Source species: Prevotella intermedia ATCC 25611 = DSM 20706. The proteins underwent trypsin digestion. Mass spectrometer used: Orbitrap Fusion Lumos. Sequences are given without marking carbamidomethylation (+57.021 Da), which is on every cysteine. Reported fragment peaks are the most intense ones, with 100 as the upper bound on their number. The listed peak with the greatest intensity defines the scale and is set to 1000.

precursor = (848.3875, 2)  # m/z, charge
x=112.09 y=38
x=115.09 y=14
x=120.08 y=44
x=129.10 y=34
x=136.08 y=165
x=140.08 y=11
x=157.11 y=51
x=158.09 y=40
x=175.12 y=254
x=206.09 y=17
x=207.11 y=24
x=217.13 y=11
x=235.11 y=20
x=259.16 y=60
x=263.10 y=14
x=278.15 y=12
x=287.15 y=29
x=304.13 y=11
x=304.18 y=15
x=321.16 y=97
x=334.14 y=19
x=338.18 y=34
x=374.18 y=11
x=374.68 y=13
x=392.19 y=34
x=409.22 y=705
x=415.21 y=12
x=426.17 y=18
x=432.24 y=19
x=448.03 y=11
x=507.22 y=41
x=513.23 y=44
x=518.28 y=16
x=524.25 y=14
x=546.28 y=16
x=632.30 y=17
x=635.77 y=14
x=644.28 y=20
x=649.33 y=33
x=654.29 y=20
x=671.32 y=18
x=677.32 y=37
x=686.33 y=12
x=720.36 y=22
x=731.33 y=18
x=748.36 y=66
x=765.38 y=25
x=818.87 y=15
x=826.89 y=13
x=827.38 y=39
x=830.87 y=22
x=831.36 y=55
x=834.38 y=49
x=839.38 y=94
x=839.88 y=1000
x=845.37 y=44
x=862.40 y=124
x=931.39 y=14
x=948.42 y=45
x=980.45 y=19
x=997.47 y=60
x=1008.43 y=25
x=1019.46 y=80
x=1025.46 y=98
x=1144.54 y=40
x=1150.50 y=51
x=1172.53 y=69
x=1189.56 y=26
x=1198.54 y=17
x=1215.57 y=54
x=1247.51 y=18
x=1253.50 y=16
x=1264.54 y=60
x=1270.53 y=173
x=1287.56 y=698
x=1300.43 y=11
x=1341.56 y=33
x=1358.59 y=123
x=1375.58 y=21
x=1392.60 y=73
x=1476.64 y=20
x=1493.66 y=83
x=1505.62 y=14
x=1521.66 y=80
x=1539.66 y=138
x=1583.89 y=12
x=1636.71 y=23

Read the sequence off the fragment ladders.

In neutral form, the 2+ precursor at m/z 848.3875 has a mass of 1694.760 Da.

y ladder from the C-terminus, baseline water + proton = 19.018:
y1 175.12: +156.10 = R
y2 338.18: +163.06 = Y
y3 409.22: +71.04 = A
y4 524.25: +115.03 = D
y5 671.32: +147.07 = F
y6 834.38: +163.06 = Y
y7 948.42: +114.04 = N
y8 1019.46: +71.04 = A
y9 1150.50: +131.04 = M
y10 1264.54: +114.04 = N
y11 1392.60: +128.06 = Q
y12 1539.66: +147.06 = F
The last y ion falls 156.11 short of MH+, which corresponds to R

b ladder, read from the N-terminal end, beginning with a proton (1.007):
b2 304.18: +303.17 = possibly F + R (order not shown)
b3 432.24: +128.06 = Q
b4 546.28: +114.04 = N
b5 677.32: +131.04 = M
b6 748.36: +71.04 = A
b7 862.40: +114.04 = N
b8 1025.46: +163.06 = Y
b9 1172.53: +147.07 = F
b10 1287.56: +115.03 = D
b11 1358.59: +71.03 = A
b12 1521.66: +163.07 = Y
What remains between the final b ion and the whole peptide (MH+, less water)? 156.10 = R

The match is the peptide RFQNMANYFDAYR. Its calculated mass is 1694.762 Da.

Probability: 99%
Peak annotations: 839.88 (parent-NH3++) | 409.22 (y3+) | 1287.56 (b10+) | 175.12 (y1+) | 1270.53 (b10-NH3+) | 136.08 (imm. Y) | 1539.66 (y12+) | 862.40 (b7+) | 1358.59 (b11+) | 1025.46 (b8+) | 321.16 (y2-NH3+) | 839.38 (parent-H2O++) | 1493.66 (a12+) | 1521.66 (b12+) | 1019.46 (y8+) | 1392.60 (y11+) | 1172.53 (b9+) | 748.36 (b6+) | 997.47 (a8+) | 1264.54 (y10+) | 157.11 (y1-H2O+) | 1150.50 (y9+) | 834.38 (y6+) | 948.42 (y7+) | 845.37 (b7-NH3+) | 120.08 (imm. F) | 513.23 (b8++) | 507.22 (y4-NH3+) | 158.09 (y1-NH3+) | 1144.54 (a9+) | 112.09 (imm. R-NH3) | 677.32 (b5+) | 338.18 (y2+) | 392.19 (y3-NH3+) | 1341.56 (b11-NH3+) | 649.33 (a5+) | 287.15 (b2-NH3+) | 1008.43 (b8-NH3+) | 207.11 (internal-AY-CO) | 720.36 (a6+) | 1375.58 (y11-NH3+) | 654.29 (y5-NH3+) | 644.28 (b10++) | 235.11 (internal-AY) | 432.24 (b3+) | 334.14 (internal-FDA) | 426.17 (internal-YFD) | 1247.51 (y10-NH3+) | 671.32 (y5+) | 731.33 (b6-NH3+) | 546.28 (b4+) | 518.28 (a4+) | 304.18 (b2+) | 524.25 (y4+) | 635.77 (b10-NH3++) | 263.10 (internal-FD) | 931.39 (y7-NH3+) | 374.68 (b6++) | 415.21 (b3-NH3+)